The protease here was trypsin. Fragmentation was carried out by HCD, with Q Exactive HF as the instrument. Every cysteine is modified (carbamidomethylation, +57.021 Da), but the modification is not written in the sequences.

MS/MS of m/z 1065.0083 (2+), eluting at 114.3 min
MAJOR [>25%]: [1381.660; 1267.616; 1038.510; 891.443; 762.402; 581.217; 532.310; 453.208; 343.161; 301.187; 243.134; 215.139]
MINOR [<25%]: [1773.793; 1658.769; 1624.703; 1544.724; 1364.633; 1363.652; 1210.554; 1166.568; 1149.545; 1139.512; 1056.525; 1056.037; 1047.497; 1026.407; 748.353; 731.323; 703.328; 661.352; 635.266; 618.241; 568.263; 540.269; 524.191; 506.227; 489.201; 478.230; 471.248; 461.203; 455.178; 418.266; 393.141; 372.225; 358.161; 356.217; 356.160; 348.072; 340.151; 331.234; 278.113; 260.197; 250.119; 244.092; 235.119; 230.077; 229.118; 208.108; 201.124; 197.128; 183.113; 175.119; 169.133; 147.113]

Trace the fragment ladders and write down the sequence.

The precursor m/z of 1065.0083 at charge 2+ translates to a neutral mass of 2128.002 Da.

y fragments, read from the C-terminus, starting with one water and one proton (19.018):
y1 147.113: +128.095 = K
y2 260.197: +113.084 = L/I
y3 331.234: +71.037 = A
y4 418.266: +87.032 = S
y5 532.310: +114.044 = N
y6 661.352: +129.042 = E
y7 762.402: +101.050 = T
y8 891.443: +129.041 = E
y9 1038.510: +147.067 = F
y10 1166.568: +128.058 = Q
y11 1267.616: +101.048 = T
y12 1381.660: +114.044 = N
y13 1544.724: +163.064 = Y
y14 1658.769: +114.045 = N
y15 1773.793: +115.024 = D
Last y ion to MH+: 355.22 = a gap, left open

b-ion series, N-terminus onward, starting at 1.007 (a proton):
b2 243.134: +242.127 = a gap that could be E + L/I, or K + N
b3 356.217: +113.083 = L/I
b4 471.248: +115.031 = D
b6 748.353: +277.105 = a gap that could be N + Y

These steps get as far as {242.127}LDNYNTQFETENSALK, leaving the gaps open. L = Leu or Ile.

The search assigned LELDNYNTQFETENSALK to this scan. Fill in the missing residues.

Gap 242.127 -> LE (242.127)
Calculated mass 2127.996 Da; observed 2128.002 Da.

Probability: 99%
Identified fragments: 147.113 -> y1; 201.124 -> int LD-CO; 215.139 -> a2; 229.118 -> int LD; 230.077 -> int DN; 243.134 -> b2; 244.092 -> int EN; 250.119 -> int NY-CO; 260.197 -> y2; 278.113 -> int NY; 331.234 -> y3; 340.151 -> int ELD-H2O; 343.161 -> int LDN; 356.217 -> b3; 358.161 -> int ELD; 393.141 -> int DNY; 418.266 -> y4; 471.248 -> b4; 506.227 -> int LDNY; 532.310 -> y5; 568.263 -> b5-NH3; 661.352 -> y6; 731.323 -> b6-NH3; 748.353 -> b6; 762.402 -> y7; 891.443 -> y8; 1038.510 -> y9; 1149.545 -> y10-NH3; 1166.568 -> y10; 1267.616 -> y11; 1363.652 -> y12-H2O; 1364.633 -> y12-NH3; 1381.660 -> y12; 1544.724 -> y13; 1658.769 -> y14; 1773.793 -> y15